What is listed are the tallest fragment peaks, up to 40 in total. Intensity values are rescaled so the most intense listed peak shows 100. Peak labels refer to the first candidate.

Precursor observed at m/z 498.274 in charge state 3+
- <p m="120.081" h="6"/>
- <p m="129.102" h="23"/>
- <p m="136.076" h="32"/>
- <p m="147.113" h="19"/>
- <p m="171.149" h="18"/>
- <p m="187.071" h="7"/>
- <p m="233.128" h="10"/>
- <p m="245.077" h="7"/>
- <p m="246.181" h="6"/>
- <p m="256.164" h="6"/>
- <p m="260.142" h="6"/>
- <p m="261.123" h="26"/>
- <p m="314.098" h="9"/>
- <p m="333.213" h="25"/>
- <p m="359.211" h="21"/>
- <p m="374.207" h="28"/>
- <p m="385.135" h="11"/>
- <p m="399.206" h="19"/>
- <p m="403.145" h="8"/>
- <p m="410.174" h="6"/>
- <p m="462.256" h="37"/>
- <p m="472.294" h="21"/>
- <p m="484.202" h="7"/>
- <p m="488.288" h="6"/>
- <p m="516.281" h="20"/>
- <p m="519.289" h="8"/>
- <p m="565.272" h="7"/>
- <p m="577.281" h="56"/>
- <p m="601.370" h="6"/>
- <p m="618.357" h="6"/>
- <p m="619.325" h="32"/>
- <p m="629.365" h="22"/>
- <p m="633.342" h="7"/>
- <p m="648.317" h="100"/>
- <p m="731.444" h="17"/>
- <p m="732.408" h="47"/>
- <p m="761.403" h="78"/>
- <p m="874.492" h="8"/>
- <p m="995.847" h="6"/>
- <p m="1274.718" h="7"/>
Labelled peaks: y1 +K = 147.113, y2 +V = 246.181, y3 +S = 333.213, y4 +E = 462.256, y5 +D = 577.281, y6 +A = 648.317, y7 +L = 761.403, y8 +L = 874.492, b2 +MK = 260.142, b3 +V = 359.211, b5 +PY = 619.325, b6 +L = 732.408, b9^2 +LAD = 516.281, y1-H2O = 129.102, int AD = 187.071, int PY-CO = 233.128, int DE = 245.077, int PY = 261.123, int PYL = 374.207, int ADES = 403.145, int KVPY = 488.288, immonium Y = 136.076
Proposed peptides: {"MKVPYLLADESVK": "high, 99%"}
PTMs: none | Calculated monoisotopic mass: 1491.8007 Da | Protein match: Light-harvesting protein (THSYN_31005, A0A2K8UIK7) | Observed mass: 1491.800 Da

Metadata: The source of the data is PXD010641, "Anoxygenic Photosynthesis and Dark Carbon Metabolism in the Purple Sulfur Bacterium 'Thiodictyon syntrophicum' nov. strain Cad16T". In terms of species, the sample is from Candidatus Thiodictyon syntrophicum str. Cad16. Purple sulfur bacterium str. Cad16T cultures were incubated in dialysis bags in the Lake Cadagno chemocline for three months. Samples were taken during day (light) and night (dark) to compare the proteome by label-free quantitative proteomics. Experimental condition: strain: Cad16T; genome: GCA_002813775.1; material: cells from in situ dialysis bag culture; medium: autotrophic Pfennig's medium II; setting: Lake Cadagno chemocline, in situ. Enzyme: trypsin. The fragmentation method was HCD, and the measurements were made on Q Exactive.